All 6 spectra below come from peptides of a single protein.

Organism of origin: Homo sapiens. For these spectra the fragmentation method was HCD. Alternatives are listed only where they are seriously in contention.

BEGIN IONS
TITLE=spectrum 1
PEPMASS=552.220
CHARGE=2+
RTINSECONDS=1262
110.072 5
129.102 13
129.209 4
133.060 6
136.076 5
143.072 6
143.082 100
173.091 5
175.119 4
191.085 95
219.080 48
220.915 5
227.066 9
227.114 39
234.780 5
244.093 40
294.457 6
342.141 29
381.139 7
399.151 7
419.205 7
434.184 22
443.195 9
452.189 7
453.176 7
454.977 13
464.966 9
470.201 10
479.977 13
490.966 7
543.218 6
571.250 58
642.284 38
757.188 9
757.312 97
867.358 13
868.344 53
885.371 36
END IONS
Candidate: SMQDATQDHA - high
Annotated peaks: 110.072 -> immonium H, 173.091 -> int. AT, 191.085 -> a(2), 219.080 -> b(2), 227.114 -> y(2), 244.093 -> int. QD, 342.141 -> y(3), 434.184 -> y(8)-H2O(2+), 452.189 -> y(4)-H2O, 453.176 -> y(4)-NH3, 470.201 -> y(4), 543.218 -> precursor-H2O(2+), 571.250 -> y(5), 642.284 -> y(6), 757.312 -> y(7), 867.358 -> y(8)-H2O, 868.344 -> y(8)-NH3, 885.371 -> y(8)

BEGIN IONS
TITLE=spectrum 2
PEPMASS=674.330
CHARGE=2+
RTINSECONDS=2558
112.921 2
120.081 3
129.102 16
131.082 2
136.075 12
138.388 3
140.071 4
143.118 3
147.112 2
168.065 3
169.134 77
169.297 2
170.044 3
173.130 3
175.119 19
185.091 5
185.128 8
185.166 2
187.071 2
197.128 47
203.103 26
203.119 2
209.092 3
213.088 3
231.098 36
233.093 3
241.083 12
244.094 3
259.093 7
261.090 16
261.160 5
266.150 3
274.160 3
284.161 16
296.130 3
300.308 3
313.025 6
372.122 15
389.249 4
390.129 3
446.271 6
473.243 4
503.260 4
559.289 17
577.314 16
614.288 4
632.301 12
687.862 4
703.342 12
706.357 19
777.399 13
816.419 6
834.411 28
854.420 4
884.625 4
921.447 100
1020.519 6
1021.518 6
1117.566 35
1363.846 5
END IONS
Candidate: TEPVSGAEMGTLR - very high
Annotated peaks: 169.134 -> int. PV-CO, 175.119 -> y(1), 197.128 -> int. PV, 203.103 -> a(2), 213.088 -> b(2)-H2O, 231.098 -> b(2), 261.090 -> int. EM, 266.150 -> int. PVS-H2O, 284.161 -> int. PVS, 389.249 -> y(3), 446.271 -> y(4), 559.289 -> y(11)(2+), 577.314 -> y(5), 706.357 -> y(6), 777.399 -> y(7), 834.411 -> y(8), 921.447 -> y(9), 1020.519 -> y(10), 1021.518 -> y(10) iso1, 1117.566 -> y(11)

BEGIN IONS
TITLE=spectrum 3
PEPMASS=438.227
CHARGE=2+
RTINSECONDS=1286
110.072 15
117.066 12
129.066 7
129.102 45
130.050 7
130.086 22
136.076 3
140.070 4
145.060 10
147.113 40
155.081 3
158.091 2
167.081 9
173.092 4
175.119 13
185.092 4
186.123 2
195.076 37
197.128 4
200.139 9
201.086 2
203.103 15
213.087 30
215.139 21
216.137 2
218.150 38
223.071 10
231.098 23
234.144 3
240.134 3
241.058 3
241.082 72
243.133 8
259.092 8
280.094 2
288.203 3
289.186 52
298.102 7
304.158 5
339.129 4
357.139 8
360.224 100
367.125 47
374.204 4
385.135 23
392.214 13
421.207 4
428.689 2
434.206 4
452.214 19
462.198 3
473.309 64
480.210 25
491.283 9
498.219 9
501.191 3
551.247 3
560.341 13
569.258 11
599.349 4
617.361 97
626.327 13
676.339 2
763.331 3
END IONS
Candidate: EEGSLAAAK - very high
Annotated peaks: 117.066 -> int. GS-CO, 129.102 -> y(1)-H2O, 130.086 -> y(1)-NH3, 145.060 -> int. GS, 147.113 -> y(1), 200.139 -> y(2)-H2O, 218.150 -> y(2), 231.098 -> a(2), 241.082 -> b(2)-H2O, 259.092 -> b(2), 289.186 -> y(3), 298.102 -> b(3)-H2O, 360.224 -> y(4), 385.135 -> b(4)-H2O, 473.309 -> y(5), 498.219 -> b(5)-H2O, 560.341 -> y(6), 569.258 -> b(6)-H2O, 599.349 -> y(7)-H2O, 617.361 -> y(7)

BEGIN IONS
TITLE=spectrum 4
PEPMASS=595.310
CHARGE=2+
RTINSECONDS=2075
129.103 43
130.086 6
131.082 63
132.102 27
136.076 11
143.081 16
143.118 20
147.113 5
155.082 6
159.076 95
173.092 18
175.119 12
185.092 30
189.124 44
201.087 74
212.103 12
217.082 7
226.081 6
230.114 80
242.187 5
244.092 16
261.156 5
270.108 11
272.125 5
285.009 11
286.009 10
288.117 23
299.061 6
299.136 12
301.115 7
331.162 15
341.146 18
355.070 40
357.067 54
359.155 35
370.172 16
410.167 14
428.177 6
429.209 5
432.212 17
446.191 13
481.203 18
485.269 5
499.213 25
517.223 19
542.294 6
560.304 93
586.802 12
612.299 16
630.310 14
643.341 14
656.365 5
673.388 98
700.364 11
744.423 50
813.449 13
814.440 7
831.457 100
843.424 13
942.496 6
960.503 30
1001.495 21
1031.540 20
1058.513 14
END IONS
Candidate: SAAESALKNEGL - high
Annotated peaks: 131.082 -> a(2), 132.102 -> y(1), 143.081 -> int. AA, 159.076 -> b(2), 173.092 -> int. AE-CO, 189.124 -> y(2), 201.087 -> int. AE, 212.103 -> b(3)-H2O, 217.082 -> int. ES, 226.081 -> int. NE-H2O, 230.114 -> b(3), 242.187 -> int. LK, 244.092 -> int. NE, 270.108 -> int. AES-H2O, 272.125 -> int. AAE, 288.117 -> int. AES, 301.115 -> int. NEG, 331.162 -> a(4), 341.146 -> b(4)-H2O, 359.155 -> b(4), 428.177 -> b(5)-H2O, 429.209 -> int. KNEG, 432.212 -> y(4), 446.191 -> b(5), 485.269 -> int. LKNE, 499.213 -> b(6)-H2O, 517.223 -> b(6), 542.294 -> y(5)-H2O, 560.304 -> y(5), 612.299 -> b(7)-H2O, 630.310 -> b(7), 656.365 -> y(6)-NH3, 673.388 -> y(6), 744.423 -> y(7), 813.449 -> y(8)-H2O, 831.457 -> y(8), 942.496 -> y(9)-H2O, 960.503 -> y(9), 1001.495 -> b(10), 1031.540 -> y(10), 1058.513 -> b(11)

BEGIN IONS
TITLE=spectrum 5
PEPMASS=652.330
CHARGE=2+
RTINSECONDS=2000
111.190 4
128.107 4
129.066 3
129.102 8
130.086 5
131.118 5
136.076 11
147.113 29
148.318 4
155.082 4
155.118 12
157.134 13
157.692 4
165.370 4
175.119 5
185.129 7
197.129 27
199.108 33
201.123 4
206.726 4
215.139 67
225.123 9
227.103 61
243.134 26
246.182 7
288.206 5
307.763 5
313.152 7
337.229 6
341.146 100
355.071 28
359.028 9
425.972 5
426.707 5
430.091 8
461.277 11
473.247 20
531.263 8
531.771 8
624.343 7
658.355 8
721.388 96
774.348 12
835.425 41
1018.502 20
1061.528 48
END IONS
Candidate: ELPENPYSQVK - very high
Annotated peaks: 129.102 -> y(1)-H2O, 130.086 -> y(1)-NH3, 136.076 -> immonium Y, 147.113 -> y(1), 199.108 -> int. PE-CO, 215.139 -> a(2), 225.123 -> b(2)-H2O, 227.103 -> int. PE, 243.134 -> b(2), 246.182 -> y(2), 341.146 -> int. PEN, 461.277 -> y(4), 531.263 -> y(9)(2+), 624.343 -> y(5), 721.388 -> y(6), 835.425 -> y(7), 1061.528 -> y(9)

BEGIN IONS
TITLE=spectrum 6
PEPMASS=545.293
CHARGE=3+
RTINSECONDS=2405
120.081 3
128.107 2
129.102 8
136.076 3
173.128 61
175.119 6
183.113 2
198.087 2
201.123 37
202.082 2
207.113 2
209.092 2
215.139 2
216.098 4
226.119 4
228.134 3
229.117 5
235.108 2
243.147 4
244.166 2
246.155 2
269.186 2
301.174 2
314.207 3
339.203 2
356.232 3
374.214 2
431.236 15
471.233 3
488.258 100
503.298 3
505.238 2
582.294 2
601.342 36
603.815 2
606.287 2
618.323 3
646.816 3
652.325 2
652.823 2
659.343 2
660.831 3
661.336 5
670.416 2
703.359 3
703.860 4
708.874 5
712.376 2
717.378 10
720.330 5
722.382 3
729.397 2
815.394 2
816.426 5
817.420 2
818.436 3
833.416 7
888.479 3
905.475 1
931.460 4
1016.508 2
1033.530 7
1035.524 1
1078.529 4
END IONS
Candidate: SLINKFDSQLGGQAR - very high
Annotated peaks: 120.081 -> immonium F, 173.128 -> a(2), 175.119 -> y(1), 183.113 -> b(2)-H2O, 198.087 -> int. SQ-H2O, 201.123 -> b(2), 216.098 -> int. SQ, 228.134 -> int. IN, 243.147 -> int. NK, 246.155 -> y(2), 301.174 -> y(6)(2+), 314.207 -> b(3), 374.214 -> y(3), 431.236 -> y(4), 471.233 -> y(5)-NH3, 488.258 -> y(5), 503.298 -> int. INKF, 505.238 -> int. NKFD, 601.342 -> y(6), 603.815 -> y(11)(2+), 652.325 -> y(12)-NH3(2+), 652.823 -> y(12)-NH3(2+) iso1, 660.831 -> y(12)(2+), 661.336 -> y(12)(2+) iso1, 712.376 -> y(7)-NH3, 717.378 -> y(13)(2+), 729.397 -> y(7), 816.426 -> y(8), 818.436 -> b(7), 905.475 -> b(8), 931.460 -> y(9), 1016.508 -> b(9)-NH3, 1033.530 -> b(9), 1078.529 -> y(10)

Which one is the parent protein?
Cingulin (CGN, Q9P2M7).

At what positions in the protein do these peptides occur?
TEPVSGAEMGTLR (24-36), ELPENPYSQVK (99-109), SLINKFDSQLGGQAR (180-194), SMQDATQDHA (532-541), EEGSLAAAK (787-795), SAAESALKNEGL (1163-1174).

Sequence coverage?
Of the 1203 residues in the protein, the peptides cover 70, or 6%.